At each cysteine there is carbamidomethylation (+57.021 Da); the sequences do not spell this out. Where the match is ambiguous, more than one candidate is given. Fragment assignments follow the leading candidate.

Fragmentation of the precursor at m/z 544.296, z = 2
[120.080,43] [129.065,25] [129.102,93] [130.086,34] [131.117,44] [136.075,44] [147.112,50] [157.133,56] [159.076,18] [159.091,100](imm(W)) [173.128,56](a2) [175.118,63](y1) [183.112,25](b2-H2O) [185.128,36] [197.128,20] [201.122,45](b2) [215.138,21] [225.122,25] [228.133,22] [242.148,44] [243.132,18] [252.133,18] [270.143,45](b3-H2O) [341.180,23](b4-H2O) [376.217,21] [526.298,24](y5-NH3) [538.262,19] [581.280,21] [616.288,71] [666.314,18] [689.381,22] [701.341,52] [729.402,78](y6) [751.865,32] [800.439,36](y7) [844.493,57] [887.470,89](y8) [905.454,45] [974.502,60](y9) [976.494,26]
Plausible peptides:
* LSSAWPGTLR	99%
Monoisotopic mass: 1086.5822 Da; Cleavages seen: 5 of 9; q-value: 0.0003; Neutral mass: 1086.577 Da

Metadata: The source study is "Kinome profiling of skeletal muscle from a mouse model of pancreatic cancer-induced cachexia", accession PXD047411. Sample organism: Mus musculus. The sample: strain: C57BL/6J; material: quadriceps muscle; extract: multiplexed kinase inhibitor bead enrichment. The enzyme used for digestion was trypsin. MS instrument: Q Exactive HF | fragmentation: HCD.